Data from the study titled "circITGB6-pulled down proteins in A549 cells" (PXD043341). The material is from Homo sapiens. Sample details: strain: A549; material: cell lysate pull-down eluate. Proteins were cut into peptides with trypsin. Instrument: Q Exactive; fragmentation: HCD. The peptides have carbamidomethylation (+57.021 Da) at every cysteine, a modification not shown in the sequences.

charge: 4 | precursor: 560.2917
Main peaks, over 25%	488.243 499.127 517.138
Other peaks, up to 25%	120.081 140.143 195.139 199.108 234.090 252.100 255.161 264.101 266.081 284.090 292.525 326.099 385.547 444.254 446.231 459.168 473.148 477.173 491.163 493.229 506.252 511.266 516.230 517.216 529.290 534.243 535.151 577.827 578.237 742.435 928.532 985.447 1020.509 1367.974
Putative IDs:
- M(+15.99)GQRPAAGAEVPESVFLHLGR, 0.90
PTMs: oxidation on M1
Molecular formula: C97H156N30O29S
Calculated mass: 2237.1375 Da
Error: +0.1 ppm
Explained intensity: 5%
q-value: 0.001
From protein: Tumor necrosis factor alpha-induced protein 2 (TNFAIP2, Q03169)
Species: Homo sapiens
Precursor neutral mass: 2237.138 Da
Peak annotations: {"120.081": "imm(F)", "742.435": "y6", "534.243": "b11-NH3++", "385.547": "y10+++", "493.229": "b10++", "529.290": "y9++", "985.447": "b10", "928.532": "y8"}